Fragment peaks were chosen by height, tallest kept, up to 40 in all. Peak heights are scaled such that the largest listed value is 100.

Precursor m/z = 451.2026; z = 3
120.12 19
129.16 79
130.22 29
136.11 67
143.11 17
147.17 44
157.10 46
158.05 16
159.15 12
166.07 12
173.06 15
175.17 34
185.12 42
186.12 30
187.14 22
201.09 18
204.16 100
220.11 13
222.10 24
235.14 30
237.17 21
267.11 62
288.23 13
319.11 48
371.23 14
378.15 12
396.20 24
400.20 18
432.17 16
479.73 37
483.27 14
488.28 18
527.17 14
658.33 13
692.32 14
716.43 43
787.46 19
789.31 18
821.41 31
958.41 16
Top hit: MYVHEEMIDGK [99%]
Modified residues: none; Monoisotopic mass: 1350.5948 Da; Precursor error: -6.5 ppm; Cleavages seen: 8 of 10; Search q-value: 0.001; From protein: Glycerol-3-phosphate dehydrogenase [NAD(+)] (AB1Y20_005393, A0AB34J407); Protein positions: 57-67; Organism: Prymnesium parvum; Measured neutral mass: 1350.586 Da; Residues the ladder does not order: M1-V3
Explained peaks:
120.12 19 unknown
129.16 79 y1-H2O
130.22 29 unknown
136.11 67 imm(Y)
143.11 17 unknown
147.17 44 y1
157.10 46 unknown
158.05 16 unknown
159.15 12 unknown
166.07 12 unknown
173.06 15 unknown
175.17 34 unknown
185.12 42 unknown
186.12 30 unknown
187.14 22 unknown
201.09 18 unknown
204.16 100 y2
220.11 13 unknown
222.10 24 unknown
235.14 30 unknown
237.17 21 unknown
267.11 62 a2
288.23 13 unknown
319.11 48 y3
371.23 14 unknown
378.15 12 unknown
396.20 24 unknown
400.20 18 unknown
432.17 16 y4
479.73 37 y8 2+
483.27 14 unknown
488.28 18 unknown
527.17 14 unknown
658.33 13 unknown
692.32 14 y6
716.43 43 unknown
787.46 19 unknown
789.31 18 b6
821.41 31 y7
958.41 16 y8

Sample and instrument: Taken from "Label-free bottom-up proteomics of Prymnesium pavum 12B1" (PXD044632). Sample source (organism): Prymnesium parvum. Sample details: strain: 12B1; material: lyophilized cell pellet; extract: tryptic peptides (urea/SDS lysate). Proteins were proteolysed with trypsin. Peptides were fragmented with HCD and the spectra were recorded on Orbitrap Fusion. The fragment scans are low resolution (about ±0.5 m/z).